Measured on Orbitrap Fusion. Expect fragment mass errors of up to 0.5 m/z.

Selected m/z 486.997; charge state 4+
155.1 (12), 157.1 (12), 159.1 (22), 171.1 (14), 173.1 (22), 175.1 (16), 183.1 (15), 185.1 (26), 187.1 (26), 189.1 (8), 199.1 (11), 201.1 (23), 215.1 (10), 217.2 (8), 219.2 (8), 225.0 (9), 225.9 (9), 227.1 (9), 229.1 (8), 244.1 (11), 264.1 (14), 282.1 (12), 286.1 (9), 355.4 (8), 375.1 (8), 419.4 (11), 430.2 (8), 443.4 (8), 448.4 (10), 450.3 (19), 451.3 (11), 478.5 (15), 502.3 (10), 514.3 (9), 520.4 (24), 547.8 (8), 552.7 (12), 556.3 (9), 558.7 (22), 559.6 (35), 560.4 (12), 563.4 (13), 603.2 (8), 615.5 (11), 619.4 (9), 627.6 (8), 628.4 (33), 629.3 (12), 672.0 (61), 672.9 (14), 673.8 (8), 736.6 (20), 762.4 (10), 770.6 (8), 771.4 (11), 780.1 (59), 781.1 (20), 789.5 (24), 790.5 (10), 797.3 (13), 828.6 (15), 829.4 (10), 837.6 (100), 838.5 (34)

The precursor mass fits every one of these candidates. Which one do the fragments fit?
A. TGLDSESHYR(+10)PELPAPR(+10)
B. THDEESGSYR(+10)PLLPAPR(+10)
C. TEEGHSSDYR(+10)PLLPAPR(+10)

A, that is, TGLDSESHYR(+10)PELPAPR(+10). The matched b and y ions number 22 for A, 7 for B and 7 for C.

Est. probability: 0.99
Peak identities: y1+ (185.1), y2+ (282.1), y4+ (450.3), y5+ (563.4), y7+ (789.5), y8++ (478.5), y9++ (559.6), y10++ (628.4), y11++ (672.0), y12++ (736.6), y13++ (780.1), y14++ (837.6), b2+ (159.1), b11++ (627.6), a3+ (244.1), y7+ M+1 (790.5)